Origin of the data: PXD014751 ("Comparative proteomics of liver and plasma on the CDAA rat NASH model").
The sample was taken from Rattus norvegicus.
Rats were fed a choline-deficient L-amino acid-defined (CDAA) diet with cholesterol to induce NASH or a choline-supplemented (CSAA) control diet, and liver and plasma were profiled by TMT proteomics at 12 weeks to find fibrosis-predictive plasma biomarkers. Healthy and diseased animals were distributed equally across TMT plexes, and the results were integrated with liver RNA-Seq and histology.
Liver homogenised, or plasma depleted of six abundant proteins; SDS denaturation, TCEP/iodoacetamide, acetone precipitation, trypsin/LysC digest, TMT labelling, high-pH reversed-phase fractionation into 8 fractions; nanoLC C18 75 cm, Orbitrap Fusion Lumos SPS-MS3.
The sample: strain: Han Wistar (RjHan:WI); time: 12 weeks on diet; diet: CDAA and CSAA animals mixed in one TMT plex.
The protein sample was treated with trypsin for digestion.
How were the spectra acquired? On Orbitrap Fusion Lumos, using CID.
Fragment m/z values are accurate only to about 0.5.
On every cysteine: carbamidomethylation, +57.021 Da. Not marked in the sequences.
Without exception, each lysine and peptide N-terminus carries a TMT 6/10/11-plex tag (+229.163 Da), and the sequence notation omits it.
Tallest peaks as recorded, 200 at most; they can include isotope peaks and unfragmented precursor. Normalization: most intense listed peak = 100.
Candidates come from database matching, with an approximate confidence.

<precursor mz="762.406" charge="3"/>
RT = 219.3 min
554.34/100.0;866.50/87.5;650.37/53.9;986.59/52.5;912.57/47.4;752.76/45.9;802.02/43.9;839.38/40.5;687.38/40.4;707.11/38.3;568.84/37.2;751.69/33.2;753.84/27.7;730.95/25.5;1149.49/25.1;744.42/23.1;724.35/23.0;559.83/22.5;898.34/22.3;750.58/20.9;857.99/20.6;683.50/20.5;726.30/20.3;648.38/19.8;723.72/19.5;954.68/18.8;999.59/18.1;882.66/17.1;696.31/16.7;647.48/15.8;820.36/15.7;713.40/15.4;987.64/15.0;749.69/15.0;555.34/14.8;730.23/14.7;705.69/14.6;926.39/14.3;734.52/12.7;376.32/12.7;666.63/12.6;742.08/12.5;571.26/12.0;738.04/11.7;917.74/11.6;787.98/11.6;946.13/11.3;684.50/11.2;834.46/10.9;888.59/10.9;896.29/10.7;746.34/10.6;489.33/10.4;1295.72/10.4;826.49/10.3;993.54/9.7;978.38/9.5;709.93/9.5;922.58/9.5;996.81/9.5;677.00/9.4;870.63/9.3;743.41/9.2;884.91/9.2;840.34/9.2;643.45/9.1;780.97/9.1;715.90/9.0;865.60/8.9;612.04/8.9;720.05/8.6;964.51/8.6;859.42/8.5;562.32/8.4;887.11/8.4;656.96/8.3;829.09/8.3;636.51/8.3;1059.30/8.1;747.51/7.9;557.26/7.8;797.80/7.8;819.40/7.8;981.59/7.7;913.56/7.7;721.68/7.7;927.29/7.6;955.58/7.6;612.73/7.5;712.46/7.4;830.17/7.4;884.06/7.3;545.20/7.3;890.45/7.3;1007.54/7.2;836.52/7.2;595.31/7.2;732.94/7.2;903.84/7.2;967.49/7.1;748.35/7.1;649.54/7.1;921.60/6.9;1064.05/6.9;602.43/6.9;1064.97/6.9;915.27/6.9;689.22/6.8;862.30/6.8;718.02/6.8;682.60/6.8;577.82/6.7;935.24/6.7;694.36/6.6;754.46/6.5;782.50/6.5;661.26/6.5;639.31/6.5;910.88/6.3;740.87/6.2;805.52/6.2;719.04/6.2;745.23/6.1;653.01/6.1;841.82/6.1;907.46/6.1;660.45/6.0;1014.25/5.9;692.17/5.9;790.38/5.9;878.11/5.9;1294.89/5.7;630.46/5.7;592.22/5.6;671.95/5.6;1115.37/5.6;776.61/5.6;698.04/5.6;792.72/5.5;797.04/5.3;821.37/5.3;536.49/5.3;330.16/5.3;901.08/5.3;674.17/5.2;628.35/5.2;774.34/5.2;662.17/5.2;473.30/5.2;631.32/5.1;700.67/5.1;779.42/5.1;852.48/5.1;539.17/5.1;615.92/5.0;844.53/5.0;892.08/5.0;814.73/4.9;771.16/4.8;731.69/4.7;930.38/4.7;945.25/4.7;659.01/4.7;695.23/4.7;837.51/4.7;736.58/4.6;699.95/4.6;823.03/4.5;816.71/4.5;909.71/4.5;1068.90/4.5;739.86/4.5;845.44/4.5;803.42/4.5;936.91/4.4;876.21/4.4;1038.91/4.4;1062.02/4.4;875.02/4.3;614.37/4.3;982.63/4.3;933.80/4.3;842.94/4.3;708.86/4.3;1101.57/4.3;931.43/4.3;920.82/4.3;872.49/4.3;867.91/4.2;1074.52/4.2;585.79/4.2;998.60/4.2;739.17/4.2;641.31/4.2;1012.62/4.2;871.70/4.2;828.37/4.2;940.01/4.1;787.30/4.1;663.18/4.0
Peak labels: 554.34 [y5], 555.34 [y5 M+1], 568.84 [b8++], 571.26 [b3], 650.37 [b9++], 683.50 [y6], 687.38 [y12++], 752.76 [b11++], 782.50 [y7], 839.38 [y8], 840.34 [y8 M+1], 866.50 [b13++], 912.57 [b6], 913.56 [b6 M+1], 986.59 [y9], 987.64 [y9 M+1], 999.59 [b7], 1149.49 [y10]
Peptide call: LIDLLDSHYFGVEPPQGR
Posterior probability: 99%
Modifications: only the fixed ones; Elemental formula: C102[13C]4H162N25[15N]O30; Explained intensity: 29%; Backbone bonds with an ion: 9 of 17; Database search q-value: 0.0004; Protein match: 2-oxo-4-hydroxy-4-carboxy-5-ureidoimidazoline decarboxylase (Urad, M0RCU5); Location: 162-179; Species: Rattus norvegicus